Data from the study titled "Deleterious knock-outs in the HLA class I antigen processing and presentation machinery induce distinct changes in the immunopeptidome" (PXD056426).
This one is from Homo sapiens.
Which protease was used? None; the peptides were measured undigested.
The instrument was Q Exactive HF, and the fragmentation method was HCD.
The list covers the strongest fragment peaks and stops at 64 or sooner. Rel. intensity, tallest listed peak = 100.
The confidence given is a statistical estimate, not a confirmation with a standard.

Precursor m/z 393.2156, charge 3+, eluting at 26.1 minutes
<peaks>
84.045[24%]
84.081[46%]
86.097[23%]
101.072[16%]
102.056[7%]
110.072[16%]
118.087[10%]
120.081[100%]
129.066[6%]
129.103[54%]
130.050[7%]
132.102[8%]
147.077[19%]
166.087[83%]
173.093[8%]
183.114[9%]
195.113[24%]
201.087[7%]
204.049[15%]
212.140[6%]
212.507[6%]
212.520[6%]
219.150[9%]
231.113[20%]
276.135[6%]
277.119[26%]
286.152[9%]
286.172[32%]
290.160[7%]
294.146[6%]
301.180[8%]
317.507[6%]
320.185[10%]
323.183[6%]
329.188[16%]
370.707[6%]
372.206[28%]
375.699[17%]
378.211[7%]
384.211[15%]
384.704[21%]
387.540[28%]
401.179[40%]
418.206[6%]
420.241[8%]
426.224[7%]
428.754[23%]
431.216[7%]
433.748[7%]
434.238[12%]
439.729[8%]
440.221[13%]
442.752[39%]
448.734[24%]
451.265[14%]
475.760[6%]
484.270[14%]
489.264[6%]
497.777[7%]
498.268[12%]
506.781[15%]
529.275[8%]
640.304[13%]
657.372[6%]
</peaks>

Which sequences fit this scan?
REDKKQVQF
How sure: 0.99

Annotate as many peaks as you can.
84.045: E-H2O immonium
84.081: K-NH3 immonium
101.072: Q immonium
102.056: E immonium
120.081: F immonium
166.087: y_1
276.135: y_2-H2O
277.119: y_2-NH3
286.152: b_2
294.146: y_2
320.185: b_5-H2O++
329.188: b_5++
384.211: b_6-H2O++
384.704: b_6-NH3++
387.540: prec-NH3+++
401.179: b_3
433.748: b_7-H2O++
434.238: b_7-NH3++
442.752: b_7++
497.777: b_8-H2O++
498.268: b_8-NH3++
506.781: b_8++
529.275: b_4
657.372: b_5

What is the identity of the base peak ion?
Identity of m/z 120.081: F immonium - the immonium ion of phenylalanine.